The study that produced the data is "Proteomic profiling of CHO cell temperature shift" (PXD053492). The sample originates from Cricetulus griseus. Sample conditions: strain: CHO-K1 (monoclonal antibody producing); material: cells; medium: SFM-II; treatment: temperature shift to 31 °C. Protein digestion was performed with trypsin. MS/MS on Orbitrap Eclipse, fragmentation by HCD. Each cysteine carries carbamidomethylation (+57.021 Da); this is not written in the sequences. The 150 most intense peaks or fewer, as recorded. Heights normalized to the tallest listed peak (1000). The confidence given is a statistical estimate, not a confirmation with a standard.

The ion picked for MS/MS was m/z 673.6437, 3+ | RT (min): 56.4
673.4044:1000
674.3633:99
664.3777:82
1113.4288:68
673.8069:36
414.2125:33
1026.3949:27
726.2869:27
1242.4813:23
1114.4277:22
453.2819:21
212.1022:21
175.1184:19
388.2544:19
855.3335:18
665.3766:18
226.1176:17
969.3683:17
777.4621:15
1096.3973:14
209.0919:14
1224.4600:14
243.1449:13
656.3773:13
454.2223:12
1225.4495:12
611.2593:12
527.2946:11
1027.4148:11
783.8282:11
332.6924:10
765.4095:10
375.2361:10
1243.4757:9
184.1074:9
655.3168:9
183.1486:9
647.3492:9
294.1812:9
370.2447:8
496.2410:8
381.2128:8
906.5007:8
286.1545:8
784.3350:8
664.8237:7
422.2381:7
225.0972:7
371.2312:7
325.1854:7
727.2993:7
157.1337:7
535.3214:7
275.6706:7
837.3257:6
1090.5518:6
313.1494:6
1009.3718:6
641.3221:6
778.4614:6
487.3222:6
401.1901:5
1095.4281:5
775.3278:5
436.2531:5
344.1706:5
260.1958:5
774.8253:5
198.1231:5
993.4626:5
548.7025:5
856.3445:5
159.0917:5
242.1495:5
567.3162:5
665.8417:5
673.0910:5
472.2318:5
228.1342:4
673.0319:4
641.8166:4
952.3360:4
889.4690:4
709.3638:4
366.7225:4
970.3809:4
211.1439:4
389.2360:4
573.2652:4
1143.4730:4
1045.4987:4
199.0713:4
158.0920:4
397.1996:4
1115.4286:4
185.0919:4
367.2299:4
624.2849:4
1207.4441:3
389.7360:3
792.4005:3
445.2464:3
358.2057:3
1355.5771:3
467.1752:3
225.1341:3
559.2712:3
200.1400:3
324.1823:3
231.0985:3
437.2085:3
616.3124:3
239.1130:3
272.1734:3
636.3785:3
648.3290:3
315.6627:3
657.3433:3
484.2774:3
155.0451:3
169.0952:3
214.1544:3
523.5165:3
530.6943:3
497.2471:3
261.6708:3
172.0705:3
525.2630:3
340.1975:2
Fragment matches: 172.0705 -> int(GN); 183.1486 -> int(PL-CO); 184.1074 -> int(PN-CO); 200.1400 -> int(NI-CO); 211.1439 -> int(PL); 212.1022 -> int(PN); 225.1341 -> b2-H2O; 226.1176 -> b2-NH3; 228.1342 -> int(NI); 243.1449 -> b2; 275.6706 -> b5++; 294.1812 -> y2; 324.1823 -> b6-NH3++; 325.1854 -> int(LPN); 332.6924 -> b6++; 340.1975 -> b3; 381.2128 -> y3; 389.2360 -> b7++; 389.7360 -> b7++ iso1; 422.2381 -> int(PLPN); 436.2531 -> b4-NH3; 445.2464 -> b8-NH3++; 453.2819 -> b4; 496.2410 -> y4; 497.2471 -> y4 iso1; 535.3214 -> int(PLPNI); 548.7025 -> y10-NH3++; 611.2593 -> y5; 636.3785 -> a6; 647.3492 -> b6-NH3; 664.3777 -> b6; 665.3766 -> b6 iso1; 726.2869 -> y6; 774.8253 -> y14-H2O++; 775.3278 -> y14-NH3++; 777.4621 -> b7; 778.4614 -> b7 iso1; 783.8282 -> y14++; 784.3350 -> y14++ iso1; 837.3257 -> y7-H2O; 855.3335 -> y7; 856.3445 -> y7 iso1; 889.4690 -> b8-NH3; 906.5007 -> b8; 952.3360 -> y8-NH3; 969.3683 -> y8; 1009.3718 -> y9-NH3; 1026.3949 -> y9; 1095.4281 -> y10-H2O; 1096.3973 -> y10-NH3; 1113.4288 -> y10; 1114.4277 -> y10 iso1; 1115.4286 -> y10 iso2; 1224.4600 -> y11-H2O; 1242.4813 -> y11; 1243.4757 -> y11 iso1; 1355.5771 -> y12
ID: NKPLPNIESGNEDDDSFK
ID confidence: 0.99
Close rivals: none close
Chemical formula: C85H131N23O34 | Theoretical neutral mass: 2017.9229 Da | Mass error: -6.7 ppm | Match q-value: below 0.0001 | From protein: Eukaryotic translation initiation factor 5B (Eif5b, A0A8C2LV21) | Position in protein: 206-223 | Species: Cricetulus griseus | Neutral mass: 2017.909 Da